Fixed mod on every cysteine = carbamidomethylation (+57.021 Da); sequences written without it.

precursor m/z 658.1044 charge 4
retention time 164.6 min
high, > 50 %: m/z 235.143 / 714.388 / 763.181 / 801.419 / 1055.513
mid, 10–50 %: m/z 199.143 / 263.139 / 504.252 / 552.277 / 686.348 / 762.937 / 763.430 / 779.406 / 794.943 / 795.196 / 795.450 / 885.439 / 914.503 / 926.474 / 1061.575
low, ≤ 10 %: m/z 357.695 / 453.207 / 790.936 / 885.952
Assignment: VVEIHAAHGYLLHQFLSPLSNQR
Certainty: medium
Runners-up: VVELHAAHGYLLHQFLSPLSNQR - very low
Ions assigned for the first candidate:
- b2, 199.143
- y6²⁺, 357.695
- y4, 504.252
- y6, 714.388
- y7, 801.419
- y8, 914.503
- y9, 1061.575

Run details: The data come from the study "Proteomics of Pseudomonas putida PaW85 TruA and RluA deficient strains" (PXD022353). The specimen is from Pseudomonas putida KT2440. Sample conditions: strain: PaW85 (KT2440 isogenic); material: whole cells; genotype: wild type; medium: M9 glucose + casamino acids; time: mid-log phase. Proteolytic enzyme: trypsin. Spectrometer: LTQ Orbitrap XL.